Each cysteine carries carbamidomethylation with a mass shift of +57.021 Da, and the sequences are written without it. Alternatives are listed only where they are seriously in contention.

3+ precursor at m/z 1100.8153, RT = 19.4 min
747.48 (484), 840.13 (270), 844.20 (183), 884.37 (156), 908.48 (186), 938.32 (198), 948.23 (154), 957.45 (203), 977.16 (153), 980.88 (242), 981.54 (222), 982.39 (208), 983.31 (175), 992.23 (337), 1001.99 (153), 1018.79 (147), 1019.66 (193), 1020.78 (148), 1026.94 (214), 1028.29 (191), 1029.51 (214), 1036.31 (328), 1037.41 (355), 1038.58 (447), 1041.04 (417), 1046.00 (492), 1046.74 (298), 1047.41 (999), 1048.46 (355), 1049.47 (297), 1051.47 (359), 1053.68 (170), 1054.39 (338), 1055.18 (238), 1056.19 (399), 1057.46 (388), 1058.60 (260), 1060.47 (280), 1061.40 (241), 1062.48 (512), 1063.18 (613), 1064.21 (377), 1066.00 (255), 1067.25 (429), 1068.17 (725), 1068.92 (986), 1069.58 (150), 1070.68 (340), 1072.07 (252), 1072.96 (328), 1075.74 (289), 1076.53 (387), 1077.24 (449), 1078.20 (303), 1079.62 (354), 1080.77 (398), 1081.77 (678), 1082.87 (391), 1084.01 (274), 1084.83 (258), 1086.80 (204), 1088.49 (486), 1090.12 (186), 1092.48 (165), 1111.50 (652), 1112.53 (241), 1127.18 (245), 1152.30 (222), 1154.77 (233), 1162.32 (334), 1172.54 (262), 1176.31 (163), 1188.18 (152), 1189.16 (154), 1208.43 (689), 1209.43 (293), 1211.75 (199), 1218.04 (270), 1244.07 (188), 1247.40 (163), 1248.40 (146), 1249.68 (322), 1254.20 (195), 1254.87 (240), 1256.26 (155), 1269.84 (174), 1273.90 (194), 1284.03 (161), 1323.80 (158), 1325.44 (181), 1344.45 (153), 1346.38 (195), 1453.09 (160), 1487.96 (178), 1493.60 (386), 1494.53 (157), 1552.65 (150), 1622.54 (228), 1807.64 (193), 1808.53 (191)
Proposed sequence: GP(+15.99)AGPP(+15.99)GGP(+15.99)GDKGDP(+15.99)GEDGQP(+15.99)GPDGPP(+15.99)GPAGTTGQR
How sure: 35%
Interpreted peaks: {"y16^2": 747.48, "y18^2 or b19^2": 840.13, "y9": 844.20, "b11": 908.48, "y10": 957.45, "b12": 1036.31, "y22^2": 1047.41, "y11": 1054.39, "y35^3": 1081.77, "y12": 1111.50, "y12+i": 1112.53, "b26^2": 1172.54, "b14": 1208.43, "b14+i": 1209.43, "y26^2": 1254.87, "y31^2": 1453.09, "y16": 1493.60, "y16+i": 1494.53, "b18": 1622.54, "b20": 1807.64, "b20+i": 1808.53}

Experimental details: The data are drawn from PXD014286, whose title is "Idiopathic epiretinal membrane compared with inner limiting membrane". The sample is from Homo sapiens. Conditions of this sample: material: epiretinal membrane; clinical group: idiopathic epiretinal membrane. Peptides were generated by digestion with trypsin. Fragmentation by CID; spectra measured on Orbitrap Fusion. Fragment masses are of low resolution, good to about 0.5 m/z.